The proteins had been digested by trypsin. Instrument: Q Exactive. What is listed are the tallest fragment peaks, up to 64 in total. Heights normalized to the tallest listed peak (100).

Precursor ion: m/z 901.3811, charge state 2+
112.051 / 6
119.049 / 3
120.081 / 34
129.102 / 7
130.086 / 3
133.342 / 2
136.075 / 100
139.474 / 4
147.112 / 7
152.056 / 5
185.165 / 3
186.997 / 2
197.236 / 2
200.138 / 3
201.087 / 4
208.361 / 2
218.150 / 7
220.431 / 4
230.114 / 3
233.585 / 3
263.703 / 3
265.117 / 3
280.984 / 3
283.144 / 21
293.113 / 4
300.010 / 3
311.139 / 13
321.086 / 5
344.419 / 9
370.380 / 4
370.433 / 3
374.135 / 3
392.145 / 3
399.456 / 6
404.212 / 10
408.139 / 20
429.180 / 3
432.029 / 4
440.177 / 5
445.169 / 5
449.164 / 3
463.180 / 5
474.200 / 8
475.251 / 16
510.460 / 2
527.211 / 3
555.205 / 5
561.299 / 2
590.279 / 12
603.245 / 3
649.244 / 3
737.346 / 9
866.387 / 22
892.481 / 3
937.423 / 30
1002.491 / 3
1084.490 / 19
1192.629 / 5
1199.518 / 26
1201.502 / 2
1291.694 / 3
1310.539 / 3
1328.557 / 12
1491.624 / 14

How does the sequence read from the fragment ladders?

Precursor at m/z 901.3811 and 2+, hence neutral mass 1800.748 Da.

y ladder as read from the C-terminus, with water plus a proton (19.018) as the base:
y1 147.112: +128.094 = K
y2 218.150: +71.038 = A
y 404.212: +186.062 = possibly W, or A + D, or E + G
y 475.251: +71.039 = A
y 590.279: +115.028 = D
y 737.346: +147.067 = F
y 866.387: +129.041 = E
y 937.423: +71.036 = A
y 1084.490: +147.067 = F
y 1199.518: +115.028 = D
y 1328.557: +129.039 = E
y 1491.624: +163.067 = Y
MH+ - last y ion: 310.13 = possibly F + Y

The b series goes from the N-terminus, and its starting value is a proton (1.007):
b2 311.139: +310.132 = possibly F + Y
b3 474.200: +163.061 = Y
b4 603.245: +129.045 = E

These steps get as far as {310.132}YEDFAEFDA{186.062}AK, leaving the gaps open.

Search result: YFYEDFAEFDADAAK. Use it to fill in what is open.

YF weighs 310.132, for the gap of 310.132.
DA weighs 186.064, for the gap of 186.062.
Calculated mass 1800.752 Da; observed 1800.748 Da.

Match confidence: 99%
Fragment annotation:
imm. F	120.081
y(1)-H2O+	129.102
y(1)-NH3+	130.086
imm. Y	136.075
y(1)+	147.112
y(2)-H2O+	200.138
AE internal	201.087
y(2)+	218.150
YE-CO internal	265.117
a(2)+	283.144
YE internal	293.113
b(2)+	311.139
EDF-H2O internal	374.135
EDF internal	392.145
y(4)+	404.212
YED internal	408.139
FYE internal	440.177
FDAD internal	449.164
EDFA internal	463.180
b(3)+	474.200
y(5)+	475.251
FYED internal	555.205
y(6)+	590.279
b(4)+	603.245
y(7)+	737.346
y(8)+	866.387
y(9)+	937.423
y(10)+	1084.490
y(11)+	1199.518
y(12)-H2O+	1310.539
y(12)+	1328.557
y(13)+	1491.624